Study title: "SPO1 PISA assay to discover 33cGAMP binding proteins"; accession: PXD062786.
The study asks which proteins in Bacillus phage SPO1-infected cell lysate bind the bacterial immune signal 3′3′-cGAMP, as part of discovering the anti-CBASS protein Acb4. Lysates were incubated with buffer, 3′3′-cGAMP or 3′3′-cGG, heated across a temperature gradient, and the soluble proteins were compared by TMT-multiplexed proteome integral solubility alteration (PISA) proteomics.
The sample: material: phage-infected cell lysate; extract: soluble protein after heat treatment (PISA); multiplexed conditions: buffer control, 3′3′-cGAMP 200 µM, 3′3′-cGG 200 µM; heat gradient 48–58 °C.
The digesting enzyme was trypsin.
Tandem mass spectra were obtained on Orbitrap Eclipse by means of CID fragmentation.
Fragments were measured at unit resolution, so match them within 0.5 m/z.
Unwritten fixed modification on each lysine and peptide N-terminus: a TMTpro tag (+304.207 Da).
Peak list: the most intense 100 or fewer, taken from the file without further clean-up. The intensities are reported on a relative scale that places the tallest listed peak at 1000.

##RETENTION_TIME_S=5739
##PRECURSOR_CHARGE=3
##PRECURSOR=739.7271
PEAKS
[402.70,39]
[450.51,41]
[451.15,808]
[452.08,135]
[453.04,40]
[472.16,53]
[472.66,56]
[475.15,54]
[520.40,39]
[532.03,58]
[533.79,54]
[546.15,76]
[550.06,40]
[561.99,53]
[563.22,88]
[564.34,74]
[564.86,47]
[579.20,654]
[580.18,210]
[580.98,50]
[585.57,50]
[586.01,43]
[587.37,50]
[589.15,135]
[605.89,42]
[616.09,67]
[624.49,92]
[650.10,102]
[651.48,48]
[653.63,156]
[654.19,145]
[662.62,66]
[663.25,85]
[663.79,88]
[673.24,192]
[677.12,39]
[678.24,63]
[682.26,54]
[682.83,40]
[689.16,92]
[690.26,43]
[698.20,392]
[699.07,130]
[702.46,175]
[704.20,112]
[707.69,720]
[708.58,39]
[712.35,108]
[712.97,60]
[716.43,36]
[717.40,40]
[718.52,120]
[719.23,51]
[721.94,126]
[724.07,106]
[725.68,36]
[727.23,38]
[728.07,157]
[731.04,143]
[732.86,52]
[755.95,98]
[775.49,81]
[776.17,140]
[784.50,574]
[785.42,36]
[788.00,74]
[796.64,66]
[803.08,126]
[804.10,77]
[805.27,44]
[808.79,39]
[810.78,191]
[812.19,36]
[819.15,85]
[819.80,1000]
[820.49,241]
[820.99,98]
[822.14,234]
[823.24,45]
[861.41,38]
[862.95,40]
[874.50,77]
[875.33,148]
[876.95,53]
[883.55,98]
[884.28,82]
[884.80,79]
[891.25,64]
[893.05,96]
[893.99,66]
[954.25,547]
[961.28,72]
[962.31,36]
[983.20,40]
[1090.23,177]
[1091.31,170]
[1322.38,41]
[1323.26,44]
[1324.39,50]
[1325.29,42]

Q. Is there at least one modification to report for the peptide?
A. Yes, report oxidation on M10.

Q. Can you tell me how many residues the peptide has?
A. 16 residues long.

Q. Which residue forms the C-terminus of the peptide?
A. Lysine, i.e. K.

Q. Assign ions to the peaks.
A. y1+ = 451.15, y1+ isotope = 452.08, b2+ = 475.15, y2+ = 579.20, y2+ isotope = 580.18, b3+ or b9++ = 589.15, y3+ = 650.10, b10-H2O++ = 653.63, b10++ = 663.25, y4-H2O+ or b11-H2O++ = 689.16, b11++ = 698.20, b4+ = 702.46, y11++ = 707.69, b12++ = 755.95, b13++ = 784.50, b14-H2O++ = 810.78, b14++ = 819.80, y5+ = 822.14, y5+ isotope = 823.24, b15++ = 884.28, b7+ = 961.28, b7+ isotope = 962.31, b10+ = 1324.39, b10+ isotope = 1325.29

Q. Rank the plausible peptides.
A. GLNITSAESM(ox)ADGAQK (confident)